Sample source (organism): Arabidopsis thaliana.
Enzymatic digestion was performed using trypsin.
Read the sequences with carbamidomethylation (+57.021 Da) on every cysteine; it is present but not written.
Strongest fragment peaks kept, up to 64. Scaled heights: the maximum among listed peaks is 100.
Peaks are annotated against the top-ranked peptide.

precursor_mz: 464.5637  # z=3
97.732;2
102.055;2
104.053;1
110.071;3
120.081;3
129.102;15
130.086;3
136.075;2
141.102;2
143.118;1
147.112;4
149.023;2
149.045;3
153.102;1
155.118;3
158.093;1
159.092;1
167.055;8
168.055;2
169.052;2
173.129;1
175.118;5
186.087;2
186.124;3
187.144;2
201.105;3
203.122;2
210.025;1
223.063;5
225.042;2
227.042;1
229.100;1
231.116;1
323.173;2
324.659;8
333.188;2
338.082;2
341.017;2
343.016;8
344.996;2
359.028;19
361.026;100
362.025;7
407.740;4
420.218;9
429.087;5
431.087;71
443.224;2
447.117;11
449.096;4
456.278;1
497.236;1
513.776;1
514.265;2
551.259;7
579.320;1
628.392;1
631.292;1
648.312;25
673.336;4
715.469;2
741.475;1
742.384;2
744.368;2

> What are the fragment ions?
y1: 175.118
y3: 333.188
y4: 420.218
y5: 551.259
y6: 648.312
y6^2+: 324.659
b2: 231.116
b6: 673.336
b7: 744.368
y1-NH3: 158.093
y6-NH3: 631.292
a2: 203.122
imm. E: 102.055
imm. M: 104.053

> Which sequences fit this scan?
VMKENAAPMSASR, probability 0.99

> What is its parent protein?
Nuclear transport factor 2 (NTF2) family protein with RNA binding (RRM-RBD-RNP motifs) domain-containing protein (At3g25150, F4J8X6), residues 351 to 363 (not unique: other genes encoding it, 5).